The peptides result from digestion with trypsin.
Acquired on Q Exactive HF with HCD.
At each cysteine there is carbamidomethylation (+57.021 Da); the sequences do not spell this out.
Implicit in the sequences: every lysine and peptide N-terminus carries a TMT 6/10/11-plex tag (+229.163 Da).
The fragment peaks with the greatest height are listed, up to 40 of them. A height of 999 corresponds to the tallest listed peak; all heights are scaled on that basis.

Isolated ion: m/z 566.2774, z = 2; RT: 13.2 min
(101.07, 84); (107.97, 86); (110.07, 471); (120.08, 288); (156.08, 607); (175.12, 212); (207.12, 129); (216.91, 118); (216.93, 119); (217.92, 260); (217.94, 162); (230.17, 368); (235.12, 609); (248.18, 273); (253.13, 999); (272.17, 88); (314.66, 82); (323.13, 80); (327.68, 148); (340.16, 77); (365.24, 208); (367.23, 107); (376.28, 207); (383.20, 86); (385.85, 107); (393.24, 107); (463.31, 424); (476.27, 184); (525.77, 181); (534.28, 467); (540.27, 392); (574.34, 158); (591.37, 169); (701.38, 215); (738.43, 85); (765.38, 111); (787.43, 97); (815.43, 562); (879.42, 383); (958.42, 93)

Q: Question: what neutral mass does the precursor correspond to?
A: Neutral mass: 1130.540 Da; formula: (m/z − 1.00728) × 2.

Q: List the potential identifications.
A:
1) YM(+15.99)PQNPH (prob. 0.99)

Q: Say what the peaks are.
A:
101.07 → Imm-Q
110.07 → Imm-H
156.08 → y1
230.17 → whole tag
235.12 → y2-H2O
253.13 → y2
340.16 → internal-PQN
365.24 → a1
393.24 → b1
476.27 → b2-CH4SO
534.28 → p-CH4SO++
540.27 → b2
701.38 → b4-CH4SO
765.38 → b4
815.43 → b5-CH4SO
879.42 → b5

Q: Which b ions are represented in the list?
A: b1, b2, b4 and b5.

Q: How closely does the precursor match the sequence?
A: The theoretical m/z is 566.2764, which gives an error of +1.8 ppm.